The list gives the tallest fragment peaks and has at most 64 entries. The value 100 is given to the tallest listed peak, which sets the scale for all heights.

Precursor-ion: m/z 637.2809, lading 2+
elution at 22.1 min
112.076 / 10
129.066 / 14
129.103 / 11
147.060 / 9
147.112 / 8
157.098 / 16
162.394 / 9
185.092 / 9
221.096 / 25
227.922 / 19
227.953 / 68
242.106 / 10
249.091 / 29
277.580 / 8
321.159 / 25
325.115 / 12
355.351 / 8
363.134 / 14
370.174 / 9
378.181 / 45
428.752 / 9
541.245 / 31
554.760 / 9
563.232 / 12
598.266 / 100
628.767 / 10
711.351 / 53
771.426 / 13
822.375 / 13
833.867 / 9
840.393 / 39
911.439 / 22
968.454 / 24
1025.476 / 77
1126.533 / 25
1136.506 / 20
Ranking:
* M(ox)TGGAELGYGC(pam)K	0.90
Modifications: oxidation on M1 and propionamide on C11
Chemical formula: C52H84N14O19S2
Calculated mass: 1272.5479 Da
Error: -0.5 ppm
Explained intensity: 69%
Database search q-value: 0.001
Measured neutral mass: 1272.547 Da
Order not fixed by the main ion series: M1-T2
Labelled peaks:
112.076 / 10 unassigned
129.066 / 14 internal-GA
129.103 / 11 y1-H2O
147.060 / 9 unassigned
147.112 / 8 y1
157.098 / 16 unassigned
162.394 / 9 unassigned
185.092 / 9 b2-CH4SO
221.096 / 25 a2
227.922 / 19 unassigned
227.953 / 68 unassigned
242.106 / 10 unassigned
249.091 / 29 b2
277.580 / 8 unassigned
321.159 / 25 y2
325.115 / 12 unassigned
355.351 / 8 unassigned
363.134 / 14 b4
370.174 / 9 b5-CH4SO
378.181 / 45 y3
428.752 / 9 unassigned
541.245 / 31 y4
554.760 / 9 y11-H2O 2+
563.232 / 12 unassigned
598.266 / 100 y5
628.767 / 10 p-NH3 2+
711.351 / 53 y6
771.426 / 13 unassigned
822.375 / 13 y7-H2O
833.867 / 9 unassigned
840.393 / 39 y7
911.439 / 22 y8
968.454 / 24 y9
1025.476 / 77 y10
1126.533 / 25 unassigned
1136.506 / 20 unassigned

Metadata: Organisms in this study: Mus musculus and Heterocephalus glaber. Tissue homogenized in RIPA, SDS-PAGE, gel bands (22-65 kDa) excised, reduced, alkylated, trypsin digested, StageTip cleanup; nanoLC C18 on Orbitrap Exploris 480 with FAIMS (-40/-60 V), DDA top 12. Sample conditions: extract: in-gel tryptic digest. The proteins had been digested by trypsin. Fragmentation by HCD; spectra measured on Orbitrap Exploris 480.